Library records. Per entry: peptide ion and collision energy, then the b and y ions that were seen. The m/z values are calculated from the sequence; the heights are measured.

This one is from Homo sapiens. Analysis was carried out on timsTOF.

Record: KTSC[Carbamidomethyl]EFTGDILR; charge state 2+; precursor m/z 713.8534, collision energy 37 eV
Mz 230.150 Int 98 (b2)
Mz 401.287 Int 73 (y3)
Mz 516.314 Int 41 (y4)
Mz 573.336 Int 59 (y5)
Mz 606.255 Int 73 (b5)
Mz 674.383 Int 81 (y6)
Mz 753.324 Int 89 (b6)
Mz 821.452 Int 82 (y7)
Mz 854.371 Int 100 (b7)
Mz 950.494 Int 92 (y8)
Mz 1026.420 Int 41 (b9)
Mz 1110.525 Int 33 (y9)
Mz 1197.557 Int 88 (y10)
Mz 1298.604 Int 94 (y11)

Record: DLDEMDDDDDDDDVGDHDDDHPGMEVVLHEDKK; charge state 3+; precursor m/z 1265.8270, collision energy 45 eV
Mz 604.228 Int 52 (b5)
Mz 759.890 Int 44 (y13++)
Mz 817.404 Int 80 (y14++)
Mz 834.282 Int 61 (b7)
Mz 868.489 Int 82 (y7)
Mz 1136.519 Int 44 (y20++)
Mz 1207.883 Int 17 (b21++)
Mz 1251.546 Int 100 (y22++)

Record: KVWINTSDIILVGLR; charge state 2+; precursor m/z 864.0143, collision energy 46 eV
Mz 414.250 Int 65 (b3)
Mz 444.293 Int 31 (y4)
Mz 527.334 Int 54 (b4)
Mz 557.377 Int 77 (y5)
Mz 670.461 Int 50 (y6)
Mz 783.545 Int 40 (y7)
Mz 898.572 Int 48 (y8)
Mz 985.604 Int 100 (y9)
Mz 1057.568 Int 29 (b9)
Mz 1086.652 Int 8 (y10)
Mz 1170.652 Int 71 (b10)
Mz 1200.695 Int 36 (y11)
Mz 1313.779 Int 45 (y12)

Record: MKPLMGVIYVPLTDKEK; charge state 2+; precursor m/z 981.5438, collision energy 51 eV
Mz 470.280 Int 66 (b4)
Mz 601.320 Int 42 (b5)
Mz 620.325 Int 100 (y5)
Mz 658.341 Int 61 (b6)
Mz 733.409 Int 76 (y6)
Mz 757.410 Int 41 (b7)
Mz 830.462 Int 57 (y7)
Mz 870.494 Int 44 (b8)
Mz 929.530 Int 22 (y8)
Mz 1033.557 Int 50 (b9)
Mz 1092.594 Int 36 (y9)
Mz 1132.626 Int 42 (b10)
Mz 1205.678 Int 42 (y10)
Mz 1361.767 Int 44 (y12)
Mz 1492.808 Int 38 (y13)

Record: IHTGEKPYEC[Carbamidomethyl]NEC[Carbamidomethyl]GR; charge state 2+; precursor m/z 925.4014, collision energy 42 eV
Mz 232.140 Int 76 (y2)
Mz 251.150 Int 63 (b2)
Mz 352.198 Int 13 (b3)
Mz 521.214 Int 100 (y4)
Mz 538.262 Int 99 (b5)
Mz 666.357 Int 53 (b6)
Mz 924.330 Int 14 (y7)
Mz 1087.393 Int 28 (y8)

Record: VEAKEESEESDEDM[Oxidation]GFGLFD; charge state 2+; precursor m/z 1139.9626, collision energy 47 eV
Mz 281.113 Int 77 (y2)
Mz 300.155 Int 58 (b3)
Mz 451.219 Int 100 (y4)
Mz 598.287 Int 37 (y5)
Mz 655.309 Int 32 (y6)
Mz 686.336 Int 65 (b6)
Mz 773.368 Int 29 (b7)
Mz 802.344 Int 45 (y7)
Mz 902.410 Int 50 (b8)
Mz 917.371 Int 26 (y8)
Mz 1031.453 Int 55 (b9)
Mz 1046.414 Int 18 (y9)
Mz 1118.485 Int 8 (b10)
Mz 1233.512 Int 15 (b11)
Mz 1362.554 Int 8 (b12)
Mz 1377.515 Int 17 (y12)
Mz 1506.558 Int 34 (y13)
Mz 1624.617 Int 18 (b14)

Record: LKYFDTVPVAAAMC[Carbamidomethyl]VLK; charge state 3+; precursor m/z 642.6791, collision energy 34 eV
Mz 359.265 Int 18 (y3)
Mz 405.250 Int 7 (b3)
Mz 434.234 Int 68 (b7++)
Mz 481.762 Int 56 (y9++)
Mz 482.761 Int 100 (b8++)
Mz 519.296 Int 41 (y4)
Mz 530.288 Int 70 (y10++)
Mz 532.295 Int 38 (b9++)
Mz 650.336 Int 50 (y5)
Mz 667.345 Int 56 (b5)
Mz 721.374 Int 50 (y6)
Mz 768.393 Int 42 (b6)
Mz 792.411 Int 47 (y7)
Mz 863.448 Int 73 (y8)
Mz 867.461 Int 70 (b7)
Mz 962.516 Int 37 (y9)
Mz 964.514 Int 35 (b8)
Mz 1059.569 Int 50 (y10)
Mz 1134.619 Int 18 (b10)

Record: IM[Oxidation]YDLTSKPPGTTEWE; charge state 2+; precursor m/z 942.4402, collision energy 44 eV
Mz 261.127 Int 88 (b2)
Mz 334.140 Int 60 (y2)
Mz 539.217 Int 35 (b4)
Mz 652.301 Int 53 (b5)
Mz 665.278 Int 100 (y5)
Mz 753.349 Int 53 (b6)
Mz 819.352 Int 62 (y7)
Mz 916.405 Int 12 (y8)
Mz 968.476 Int 34 (b8)
Mz 1044.500 Int 48 (y9)
Mz 1065.529 Int 92 (b9)
Mz 1131.532 Int 33 (y10)
Mz 1162.581 Int 46 (b10)
Mz 1232.579 Int 23 (y11)
Mz 1421.698 Int 20 (b13)

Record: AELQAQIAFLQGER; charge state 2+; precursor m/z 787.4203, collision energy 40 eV
Mz 304.162 Int 5 (y2)
Mz 314.171 Int 48 (b3)
Mz 361.183 Int 26 (y3)
Mz 442.230 Int 21 (b4)
Mz 489.242 Int 46 (y4)
Mz 513.267 Int 30 (b5)
Mz 602.326 Int 18 (y5)
Mz 641.325 Int 31 (b6)
Mz 749.394 Int 100 (y6)
Mz 754.409 Int 25 (b7)
Mz 820.431 Int 70 (y7)
Mz 825.446 Int 10 (b8)
Mz 933.515 Int 43 (y8)
Mz 972.515 Int 18 (b9)
Mz 1061.574 Int 38 (y9)
Mz 1132.611 Int 25 (y10)
Mz 1260.670 Int 16 (y11)
Mz 1270.679 Int 10 (b12)

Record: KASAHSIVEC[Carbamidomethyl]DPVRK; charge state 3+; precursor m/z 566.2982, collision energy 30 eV
Mz 250.171 Int 43 (y4++)
Mz 303.214 Int 44 (y2)
Mz 348.195 Int 47 (b7++)
Mz 387.700 Int 37 (y6++)
Mz 402.282 Int 56 (y3)
Mz 462.251 Int 49 (b9++)
Mz 495.267 Int 33 (b5)
Mz 499.335 Int 100 (y4)
Mz 501.755 Int 49 (y8++)
Mz 582.299 Int 52 (b6)
Mz 599.780 Int 37 (b11++)
Mz 601.814 Int 31 (y10++)
Mz 614.362 Int 33 (y5)
Mz 670.343 Int 22 (y11++)
Mz 695.383 Int 43 (b7)
Mz 705.862 Int 48 (y12++)
Mz 749.378 Int 40 (y13++)
Mz 774.393 Int 34 (y6)
Mz 784.896 Int 28 (y14++)
Mz 794.452 Int 37 (b8)
Mz 903.435 Int 25 (y7)
Mz 923.495 Int 32 (b9)
Mz 1002.504 Int 44 (y8)
Mz 1202.620 Int 25 (y10)

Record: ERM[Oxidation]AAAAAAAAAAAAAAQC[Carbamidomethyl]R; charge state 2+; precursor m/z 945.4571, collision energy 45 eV
Mz 575.261 Int 74 (b5)
Mz 747.357 Int 39 (y7)
Mz 818.394 Int 73 (y8)
Mz 889.431 Int 100 (y9)
Mz 1031.505 Int 53 (y11)
Mz 1102.542 Int 24 (y12)
Mz 1244.616 Int 31 (y14)

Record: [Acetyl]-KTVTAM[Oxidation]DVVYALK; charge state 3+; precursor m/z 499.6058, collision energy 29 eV
Mz 260.197 Int 71 (y2)
Mz 331.234 Int 52 (y3)
Mz 494.297 Int 48 (y4)
Mz 593.366 Int 100 (y5)
Mz 692.434 Int 55 (y6)
Mz 805.376 Int 56 (b7)
Mz 807.461 Int 59 (y7)